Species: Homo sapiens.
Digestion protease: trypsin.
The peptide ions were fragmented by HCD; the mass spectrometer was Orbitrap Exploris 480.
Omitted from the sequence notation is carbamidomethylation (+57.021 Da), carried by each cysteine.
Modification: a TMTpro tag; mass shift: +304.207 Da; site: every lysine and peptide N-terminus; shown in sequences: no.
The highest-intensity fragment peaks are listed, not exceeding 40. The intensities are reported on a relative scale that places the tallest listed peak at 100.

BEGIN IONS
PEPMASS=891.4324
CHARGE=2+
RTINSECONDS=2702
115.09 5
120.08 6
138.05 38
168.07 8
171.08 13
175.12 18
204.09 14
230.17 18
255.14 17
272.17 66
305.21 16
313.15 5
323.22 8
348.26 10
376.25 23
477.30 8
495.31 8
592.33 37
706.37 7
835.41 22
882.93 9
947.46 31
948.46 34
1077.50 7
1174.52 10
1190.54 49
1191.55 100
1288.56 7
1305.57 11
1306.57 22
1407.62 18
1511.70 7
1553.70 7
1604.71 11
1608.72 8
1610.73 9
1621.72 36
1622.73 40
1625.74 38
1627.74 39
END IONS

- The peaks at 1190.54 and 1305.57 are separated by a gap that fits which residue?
  The observed gap, 115.03, agrees with the residue mass of aspartate (D), 115.03.

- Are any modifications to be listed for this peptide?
  No modifications to list.

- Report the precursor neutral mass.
  Applying (m/z − 1.00728) × 2 yields 1780.850 Da.

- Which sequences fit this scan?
  ATDNEPSQFSEPR (0.99)

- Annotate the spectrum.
  120.08 immonium F, 175.12 y1, 255.14 y2-NH3, 272.17 y2, 305.21 intact tag, 313.15 int PSQ, 348.26 a1, 376.25 b1, 477.30 b2, 592.33 b3, 706.37 b4, 835.41 b5, 947.46 y8, 948.46 y8+i, 1190.54 y10, 1305.57 y11

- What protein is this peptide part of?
  EMILIN-2 (EMILIN2, Q9BXX0), residues 143 to 155.

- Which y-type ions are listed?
  y1, y2, y8, y10 and y11.

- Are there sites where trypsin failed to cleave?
  No, none.

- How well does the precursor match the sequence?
  Referenced to the computed m/z of 891.4349, the error is -2.8 ppm.